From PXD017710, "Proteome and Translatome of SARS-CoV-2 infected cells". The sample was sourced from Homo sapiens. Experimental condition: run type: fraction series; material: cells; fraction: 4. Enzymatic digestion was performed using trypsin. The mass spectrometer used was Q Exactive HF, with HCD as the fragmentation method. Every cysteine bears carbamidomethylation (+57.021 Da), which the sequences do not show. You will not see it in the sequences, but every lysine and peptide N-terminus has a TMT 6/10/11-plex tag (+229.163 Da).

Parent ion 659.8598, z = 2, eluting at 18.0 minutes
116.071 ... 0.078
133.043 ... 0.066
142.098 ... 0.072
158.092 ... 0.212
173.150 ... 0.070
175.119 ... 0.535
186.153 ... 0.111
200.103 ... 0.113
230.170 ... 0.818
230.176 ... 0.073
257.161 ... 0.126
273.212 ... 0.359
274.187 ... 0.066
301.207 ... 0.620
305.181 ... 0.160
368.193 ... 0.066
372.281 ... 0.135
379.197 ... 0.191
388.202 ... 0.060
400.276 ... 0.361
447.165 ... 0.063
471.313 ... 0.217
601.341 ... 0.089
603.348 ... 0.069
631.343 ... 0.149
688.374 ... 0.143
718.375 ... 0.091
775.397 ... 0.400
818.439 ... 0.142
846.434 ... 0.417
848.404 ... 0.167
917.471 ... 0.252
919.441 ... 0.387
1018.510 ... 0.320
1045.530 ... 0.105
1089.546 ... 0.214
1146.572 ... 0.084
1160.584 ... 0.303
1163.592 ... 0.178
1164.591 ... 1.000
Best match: AVACSGAAQVR, secure, 99%
Formula: C51[13C]4H96N17[15N]O17S
Mass error: +1.8 ppm
Intensity explained: 70%
Cleavages seen: 10 of 10
Protein: Symplekin (SYMPK, Q92797)
Residues: 575-585
Order not shown by the fragments: none
Annotation: 133.043 imm C(cam), 158.092 y1-17, 175.119 y1, 200.103 internal AQ, 230.170 tag ion, 257.161 y2-17, 273.212 a1, 274.187 y2, 301.207 b1, 372.281 a2, 400.276 b2, 471.313 b3, 601.341 y6, 603.348 a4, 631.343 b4, 688.374 y7, 718.375 b5, 775.397 b6, 818.439 a7, 846.434 b7, 848.404 y8, 917.471 b8, 919.441 y9, 1018.510 y10, 1045.530 b9